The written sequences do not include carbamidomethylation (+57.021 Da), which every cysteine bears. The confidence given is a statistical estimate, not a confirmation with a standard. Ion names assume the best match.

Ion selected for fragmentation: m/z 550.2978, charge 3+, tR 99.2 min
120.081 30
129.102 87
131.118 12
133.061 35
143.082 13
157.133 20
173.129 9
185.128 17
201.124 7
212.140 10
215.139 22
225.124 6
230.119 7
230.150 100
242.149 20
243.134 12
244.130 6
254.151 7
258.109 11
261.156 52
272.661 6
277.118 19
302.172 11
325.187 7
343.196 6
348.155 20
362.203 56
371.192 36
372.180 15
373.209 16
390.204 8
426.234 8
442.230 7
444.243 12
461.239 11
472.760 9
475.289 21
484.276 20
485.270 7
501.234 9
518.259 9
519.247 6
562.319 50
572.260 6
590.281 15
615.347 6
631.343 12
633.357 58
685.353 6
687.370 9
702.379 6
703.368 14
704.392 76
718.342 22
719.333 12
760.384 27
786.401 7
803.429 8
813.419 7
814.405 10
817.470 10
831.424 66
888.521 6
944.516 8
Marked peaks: y1+ +N 133.061, y2+ +K 261.156, y3+ +T 362.203, y4+ +I 475.289, y5+ +S 562.319, y6+ +A 633.357, y7+ +A 704.392, y8+ +I 817.470, y9+ +A 888.521, b2+ +LQ 242.149, b3+ +E 371.192, b4+ +I 484.276, b5+ +F 631.343, b6+ +E 760.384, b7+ +A 831.424, b8+ +I 944.516, y2-NH3+ 244.130, y5-H2O++ 272.661, y6-H2O+ 615.347, y7-NH3+ 687.370, b2-NH3+ 225.124, b7-H2O+ 813.419, b7-NH3+ 814.405, a3+ 343.196, a7+ 803.429, internal-AA 143.082, internal-AI-CO 157.133, internal-SI-CO 173.129, internal-AI 185.128, internal-SI 201.124, internal-TK-H2O 212.140, internal-IT 215.139, internal-TK 230.150, internal-EI 243.134, internal-QE 258.109, internal-FE 277.118, internal-SIT 302.172, internal-FEA 348.155, internal-ASIT 373.209, internal-EIF 390.204, internal-IFEA 461.239, internal-QEIF 518.259, internal-EIFE 519.247, imm F 120.081
Proposed sequence: LQEIFEAIAASITKN isolated at M+1 [85%]
Formula: C74H122N18O24; Theoretical neutral mass: 1646.8879 Da; Explained intensity: 78%; Bonds covered: 13 of 14; Taxon: Dicentrarchus labrax; Neutral mass: 1647.872 Da (M+1 peak); Stretches of unproven order: L1-Q2

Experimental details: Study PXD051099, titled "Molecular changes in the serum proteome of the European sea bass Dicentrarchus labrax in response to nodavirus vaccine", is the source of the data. Taxonomy: Dicentrarchus labrax. Sample details: material: blood serum. Protease for the digest: trypsin. Acquired on Orbitrap Exploris 480.